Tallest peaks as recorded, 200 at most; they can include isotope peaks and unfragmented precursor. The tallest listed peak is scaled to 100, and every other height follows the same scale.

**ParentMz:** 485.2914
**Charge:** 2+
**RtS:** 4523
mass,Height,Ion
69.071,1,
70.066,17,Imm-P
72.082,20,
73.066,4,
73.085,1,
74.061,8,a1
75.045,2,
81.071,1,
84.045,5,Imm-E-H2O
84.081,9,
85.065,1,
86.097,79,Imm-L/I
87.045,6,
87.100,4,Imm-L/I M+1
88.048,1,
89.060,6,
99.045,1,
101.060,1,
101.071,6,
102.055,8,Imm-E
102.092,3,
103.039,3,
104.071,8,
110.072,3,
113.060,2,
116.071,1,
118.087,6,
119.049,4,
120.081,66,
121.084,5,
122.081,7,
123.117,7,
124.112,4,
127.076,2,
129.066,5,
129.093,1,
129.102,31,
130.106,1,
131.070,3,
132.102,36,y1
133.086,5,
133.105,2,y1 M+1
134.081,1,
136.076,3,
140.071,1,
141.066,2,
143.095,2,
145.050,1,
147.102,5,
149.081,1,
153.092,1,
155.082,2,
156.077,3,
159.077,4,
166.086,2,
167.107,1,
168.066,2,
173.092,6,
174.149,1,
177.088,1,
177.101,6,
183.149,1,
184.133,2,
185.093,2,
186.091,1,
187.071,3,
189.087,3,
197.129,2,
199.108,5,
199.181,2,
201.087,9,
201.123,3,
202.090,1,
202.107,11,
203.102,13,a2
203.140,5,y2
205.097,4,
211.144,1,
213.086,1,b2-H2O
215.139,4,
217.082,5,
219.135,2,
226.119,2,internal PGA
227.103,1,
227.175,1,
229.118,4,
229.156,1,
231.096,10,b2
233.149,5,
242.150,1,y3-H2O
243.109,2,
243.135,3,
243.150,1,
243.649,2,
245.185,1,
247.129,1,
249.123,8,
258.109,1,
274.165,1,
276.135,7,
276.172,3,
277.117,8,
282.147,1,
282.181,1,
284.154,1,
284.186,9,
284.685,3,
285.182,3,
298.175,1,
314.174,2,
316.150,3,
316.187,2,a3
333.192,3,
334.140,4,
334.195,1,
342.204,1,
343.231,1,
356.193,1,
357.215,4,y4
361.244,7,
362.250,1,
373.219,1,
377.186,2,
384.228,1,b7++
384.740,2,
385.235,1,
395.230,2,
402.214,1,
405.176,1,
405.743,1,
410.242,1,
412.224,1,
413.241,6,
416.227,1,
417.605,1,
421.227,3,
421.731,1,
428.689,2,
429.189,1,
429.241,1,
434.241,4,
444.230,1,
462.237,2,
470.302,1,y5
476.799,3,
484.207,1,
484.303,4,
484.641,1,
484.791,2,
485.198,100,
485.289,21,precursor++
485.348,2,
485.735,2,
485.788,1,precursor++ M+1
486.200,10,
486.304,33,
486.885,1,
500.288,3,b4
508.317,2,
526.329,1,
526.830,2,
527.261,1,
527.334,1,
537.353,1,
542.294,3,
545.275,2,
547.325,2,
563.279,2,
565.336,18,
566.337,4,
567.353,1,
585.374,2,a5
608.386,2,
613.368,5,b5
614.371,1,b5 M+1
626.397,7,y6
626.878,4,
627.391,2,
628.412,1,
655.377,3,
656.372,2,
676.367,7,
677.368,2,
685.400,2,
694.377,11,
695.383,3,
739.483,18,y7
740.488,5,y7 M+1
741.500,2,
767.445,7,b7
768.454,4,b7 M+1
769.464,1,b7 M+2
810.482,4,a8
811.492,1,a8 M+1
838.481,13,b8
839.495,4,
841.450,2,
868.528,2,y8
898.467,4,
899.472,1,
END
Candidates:
1. TEIRLPGAL: 0.99
Elemental formula: C43H76N12O13
Calculated mass: 968.5655 Da
Explained intensity: 29%
From protein: Proline-rich basic protein 1 (PROB1, E7EW31)
Residues: 731-739
Order taken from the database: P6-G7

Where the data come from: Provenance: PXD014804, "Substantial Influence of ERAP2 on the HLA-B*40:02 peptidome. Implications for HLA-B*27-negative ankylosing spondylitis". Material from Homo sapiens was analysed. HLA class I peptides immunopurified from 1x10^9 cells with W6/32 antibody, eluted with 1% TFA, 5 kDa filtered; Reprosil C18-Aqua capillary column, 180 min 7-40% acetonitrile gradient, Q Exactive Plus data-dependent MS/MS. Experimental condition: strain: HMy2.C1R transfected with HLA-B*40:02; material: B lymphoblastoid cells; extract: HLA class I-bound peptides (W6/32 immunoaffinity, acid elution). These peptides were analyzed without prior protease digestion. Fragmentation by HCD.